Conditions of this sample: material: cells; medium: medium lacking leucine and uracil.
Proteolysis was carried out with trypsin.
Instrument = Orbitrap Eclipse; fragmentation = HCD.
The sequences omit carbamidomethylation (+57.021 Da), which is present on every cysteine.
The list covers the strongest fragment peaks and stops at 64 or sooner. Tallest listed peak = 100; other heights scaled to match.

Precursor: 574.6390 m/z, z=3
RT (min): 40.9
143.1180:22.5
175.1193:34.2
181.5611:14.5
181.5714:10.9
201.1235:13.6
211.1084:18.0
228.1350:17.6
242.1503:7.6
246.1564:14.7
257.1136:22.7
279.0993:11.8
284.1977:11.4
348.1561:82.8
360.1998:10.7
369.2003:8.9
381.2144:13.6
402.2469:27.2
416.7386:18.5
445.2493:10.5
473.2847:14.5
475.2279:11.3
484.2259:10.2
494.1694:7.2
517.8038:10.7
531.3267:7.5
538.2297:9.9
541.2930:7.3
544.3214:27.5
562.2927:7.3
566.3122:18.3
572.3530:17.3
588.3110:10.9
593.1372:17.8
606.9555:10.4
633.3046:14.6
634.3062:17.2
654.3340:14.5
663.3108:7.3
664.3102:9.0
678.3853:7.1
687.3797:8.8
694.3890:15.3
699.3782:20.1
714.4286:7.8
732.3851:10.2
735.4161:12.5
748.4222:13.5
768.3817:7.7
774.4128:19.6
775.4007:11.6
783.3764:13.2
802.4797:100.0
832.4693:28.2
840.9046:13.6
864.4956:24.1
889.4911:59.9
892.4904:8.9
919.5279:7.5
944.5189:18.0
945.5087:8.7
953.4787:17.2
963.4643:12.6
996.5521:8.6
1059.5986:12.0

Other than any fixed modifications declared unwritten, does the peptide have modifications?
Yes. What should be reported: acetylation on K7 and acetylation on K11.

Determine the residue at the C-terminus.
R, that is, arginine.

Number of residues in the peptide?
Length: 15 residues.

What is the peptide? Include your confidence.
VQYNSAK[Acetyl]GPYK[Acetyl]GGLR (confidence 90%)

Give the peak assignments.
y8 889.4911, y1 175.1193, y7 832.4693, y4 402.2469, immonium K(ac) 143.1180, y7^2+ 416.7386, b2-NH3 211.1084, b2 228.1350, y5 572.3530, y6 735.4161, y9 1059.5986, y8^2+ 445.2493, b6 663.3108